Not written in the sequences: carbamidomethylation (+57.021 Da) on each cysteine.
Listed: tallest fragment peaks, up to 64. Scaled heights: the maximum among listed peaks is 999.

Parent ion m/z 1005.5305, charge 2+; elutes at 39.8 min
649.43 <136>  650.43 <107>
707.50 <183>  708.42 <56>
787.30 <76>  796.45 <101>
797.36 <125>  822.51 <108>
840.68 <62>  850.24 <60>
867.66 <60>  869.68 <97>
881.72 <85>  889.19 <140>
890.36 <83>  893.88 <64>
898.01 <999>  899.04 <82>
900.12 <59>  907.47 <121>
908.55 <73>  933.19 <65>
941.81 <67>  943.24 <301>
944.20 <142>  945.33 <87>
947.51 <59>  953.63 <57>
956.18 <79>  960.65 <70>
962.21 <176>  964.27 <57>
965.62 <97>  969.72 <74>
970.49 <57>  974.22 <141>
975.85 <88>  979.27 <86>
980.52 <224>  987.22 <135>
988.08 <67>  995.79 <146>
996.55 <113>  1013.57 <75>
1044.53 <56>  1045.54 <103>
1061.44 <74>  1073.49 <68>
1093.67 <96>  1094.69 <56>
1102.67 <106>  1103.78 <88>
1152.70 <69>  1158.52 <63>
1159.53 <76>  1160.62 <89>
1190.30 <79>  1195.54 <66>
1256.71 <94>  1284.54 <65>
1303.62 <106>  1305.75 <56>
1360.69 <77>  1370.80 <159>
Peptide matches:
  LNLEAVNYLSAN[Deamidated]GDFKIK, 0.85
Mods: deamidation on N12
Monoisotopic mass: 2009.0470 Da
Matched intensity: 19%
Measured neutral mass: 2009.046 Da
Residues the ladder does not order: L1-V6, S10-A11, D14-K18
Assigned peaks: 650.43 -> y5, 707.50 -> y6, 822.51 -> y7, 980.52 -> y9, 1093.67 -> y10, 1256.71 -> y11, 1370.80 -> y12, 1303.62 -> b12, 1360.69 -> b13, 1013.57 -> b9-17, 708.42 -> y6 iso1, 1094.69 -> y10 iso1

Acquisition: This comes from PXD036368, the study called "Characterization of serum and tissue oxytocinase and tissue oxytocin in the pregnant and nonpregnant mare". Organism of origin: Equus caballus. Cleaved with trypsin. Instrument used: Orbitrap Fusion. Fragments were measured at unit resolution, so match them within 0.5 m/z.